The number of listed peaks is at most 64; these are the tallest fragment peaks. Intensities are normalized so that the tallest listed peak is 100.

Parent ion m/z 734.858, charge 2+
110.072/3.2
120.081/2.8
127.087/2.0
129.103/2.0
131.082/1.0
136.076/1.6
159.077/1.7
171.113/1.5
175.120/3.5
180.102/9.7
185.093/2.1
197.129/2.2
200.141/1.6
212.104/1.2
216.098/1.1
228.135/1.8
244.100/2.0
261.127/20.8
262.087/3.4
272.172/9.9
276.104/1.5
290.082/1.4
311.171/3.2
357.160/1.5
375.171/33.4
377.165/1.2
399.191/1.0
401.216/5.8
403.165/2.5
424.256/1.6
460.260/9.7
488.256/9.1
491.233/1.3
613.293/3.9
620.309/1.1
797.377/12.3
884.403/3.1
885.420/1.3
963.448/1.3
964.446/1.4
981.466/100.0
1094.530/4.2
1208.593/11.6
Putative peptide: LM[Oxidation]NLPSPSPDEPR
Posterior probability: 99%
Other candidates: none found
Chemical formula: C62H101N17O22S
Monoisotopic mass: 1467.7028 Da
Backbone bonds with an ion: 9 of 12
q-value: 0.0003
Organism: Enterobacter cloacae
Order not shown by the fragments: L1-M2, P7-S8, P9-D10
What each peak is: [(175.120, "y1 +R"), (272.172, "y2 +P"), (401.216, "y3 +E"), (613.293, "y5 +PD"), (797.377, "y7 +PS"), (399.191, "y7^2"), (884.403, "y8 +S"), (981.466, "y9 +P"), (491.233, "y9^2"), (1094.530, "y10 +L"), (1208.593, "y11 +N"), (261.127, "b2 +LM[Oxidation]"), (375.171, "b3 +N"), (488.256, "b4 +L"), (963.448, "y9-H2O"), (964.446, "y9-NH3"), (197.129, "b2-CH4SO"), (311.171, "b3-CH4SO"), (357.160, "b3-H2O"), (424.256, "b4-CH4SO"), (460.260, "a4"), (185.093, "int. PS"), (200.141, "int. NL-CO"), (228.135, "int. NL"), (262.087, "int. M[Oxidation]N")]

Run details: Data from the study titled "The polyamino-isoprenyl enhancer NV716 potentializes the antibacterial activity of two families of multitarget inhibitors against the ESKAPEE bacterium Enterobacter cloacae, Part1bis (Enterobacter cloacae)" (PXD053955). The material is from Enterobacter cloacae. Recorded for this sample: strain: ATCC 23355; material: cell lysate; extract: streptavidin enrichment of click-labelled proteins. Protein digestion was performed with trypsin. These spectra were measured on Q Exactive Plus. Note that fragments of known charge are reported as if singly charged.